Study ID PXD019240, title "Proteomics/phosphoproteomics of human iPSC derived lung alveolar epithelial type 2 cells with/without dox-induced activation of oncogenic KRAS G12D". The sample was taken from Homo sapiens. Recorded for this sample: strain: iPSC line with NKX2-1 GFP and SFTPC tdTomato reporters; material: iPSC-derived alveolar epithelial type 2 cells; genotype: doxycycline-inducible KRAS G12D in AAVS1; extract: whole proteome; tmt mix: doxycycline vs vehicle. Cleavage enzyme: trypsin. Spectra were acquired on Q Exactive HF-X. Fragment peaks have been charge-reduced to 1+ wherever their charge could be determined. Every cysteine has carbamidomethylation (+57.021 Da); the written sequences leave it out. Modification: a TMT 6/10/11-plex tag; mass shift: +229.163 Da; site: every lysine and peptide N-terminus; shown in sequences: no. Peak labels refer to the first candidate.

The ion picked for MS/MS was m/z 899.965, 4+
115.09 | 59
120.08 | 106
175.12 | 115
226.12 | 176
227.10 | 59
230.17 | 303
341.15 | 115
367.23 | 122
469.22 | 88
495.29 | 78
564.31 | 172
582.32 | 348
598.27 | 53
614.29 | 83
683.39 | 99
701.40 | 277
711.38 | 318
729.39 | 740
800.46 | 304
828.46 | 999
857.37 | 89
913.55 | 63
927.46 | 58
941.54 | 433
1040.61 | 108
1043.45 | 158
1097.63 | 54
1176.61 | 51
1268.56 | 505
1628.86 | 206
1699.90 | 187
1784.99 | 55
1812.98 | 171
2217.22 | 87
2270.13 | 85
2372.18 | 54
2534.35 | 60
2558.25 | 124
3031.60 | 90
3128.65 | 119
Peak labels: 175.12 is y1 +R, 469.22 is y3 +YM, 598.27 is y4 +E, 857.37 is y6 +CV, 1043.45 is y7 +W, 1268.56 is y9 +PQ, 2270.13 is y17, 367.23 is b1 +H, 495.29 is b2 +Q, 582.32 is b3 +S, 729.39 is b4 +F, 828.46 is b5 +V, 941.54 is b6 +L, 1040.61 is b7 +V, 1097.63 is b8 +G, 3128.65 is b24, 564.31 is b3-H2O, 711.38 is b4-H2O, 701.40 is a4, 800.46 is a5, 913.55 is a6, 226.12 is int(PQ), 120.08 is immonium F, 230.17 is whole tag
Call: HQSFVLVGETGSGKTTQIPQWCVEYMR [99%]
Calculated mass: 3595.8321 Da; Intensity explained: 79%; Protein match: ATP-dependent RNA helicase DHX15 (DHX15, O43143); Location: 153-179; Measured neutral mass: 3595.831 Da